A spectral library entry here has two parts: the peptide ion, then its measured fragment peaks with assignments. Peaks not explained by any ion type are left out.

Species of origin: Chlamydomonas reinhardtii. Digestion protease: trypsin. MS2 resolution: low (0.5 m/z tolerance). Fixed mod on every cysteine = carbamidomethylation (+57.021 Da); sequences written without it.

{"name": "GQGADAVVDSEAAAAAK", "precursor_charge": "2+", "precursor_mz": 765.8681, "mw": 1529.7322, "ms2": [[289.2,5,"y3"],[360.3,6,"y4"],[429.2,4,"b5"],[431.4,5,"y5"],[482.2,5,"b6-H2O"],[500.2,5,"b6"],[502.4,6,"y6"],[581.3,14,"b7-H2O"],[599.3,19,"b7"],[600.4,4,"b7 M+1"],[631.4,5,"y7"],[680.4,5,"b8-H2O"],[681.3,10,"b8-NH3"],[698.4,13,"b8"],[718.5,13,"y8"],[719.6,4,"y8 M+1"],[757.2,22,"precursor-H2O 2+"],[813.5,5,"b9"],[833.4,41,"y9"],[834.4,12,"y9 M+1"],[932.6,100,"y10"],[933.5,36,"y10 M+1"],[1029.5,4,"b11"],[1031.6,38,"y11"],[1032.6,15,"y11 M+1"],[1102.7,17,"y12"],[1103.7,8,"y12 M+1"],[1217.7,17,"y13"],[1218.8,8,"y13 M+1"],[1242.7,4,"b14"],[1313.6,4,"b15"],[1314.6,4,"b15 M+1"],[1345.8,9,"y15"],[1346.8,6,"y15 M+1"]]}
Estimated probability: 0.99

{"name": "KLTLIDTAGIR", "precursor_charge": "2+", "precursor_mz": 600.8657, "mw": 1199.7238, "ms2": [[242.2,7,"b2"],[343.3,6,"b3"],[416.3,9,"y4"],[456.4,5,"b4"],[517.4,24,"y5"],[518.4,8,"y5 M+1"],[569.5,17,"b5"],[570.5,5,"b5 M+1"],[592.2,100,"precursor-H2O 2+"],[632.4,24,"y6"],[633.4,12,"y6 M+1"],[684.5,11,"b6"],[745.5,26,"y7"],[746.5,15,"y7 M+1"],[858.6,13,"y8"],[859.5,9,"y8 M+1"],[959.6,45,"y9"],[960.6,34,"y9 M+1"],[1072.7,19,"y10"],[1073.7,16,"y10 M+1"]]}
Estimated probability: 0.99

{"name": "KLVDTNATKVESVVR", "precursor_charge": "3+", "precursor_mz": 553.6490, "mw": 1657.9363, "ms2": [[439.3,28,"b4-NH3"],[440.3,11,"b4-NH3 M+1"],[456.4,7,"b4"],[460.3,15,"y4"],[527.0,54,"b10-H2O 2+"],[589.4,23,"y5"],[590.5,7,"y5 M+1"],[602.5,36,"y11 2+"],[635.0,21,"b12-H2O 2+"],[660.1,27,"y12 2+"],[670.4,6,"y6-H2O"],[688.4,26,"y6"],[689.5,13,"y6 M+1"],[709.6,100,"y13 2+"],[742.6,6,"b7"],[765.9,70,"y14 2+"],[816.6,6,"y7"],[843.5,9,"b8"]]}
Estimated probability: 0.99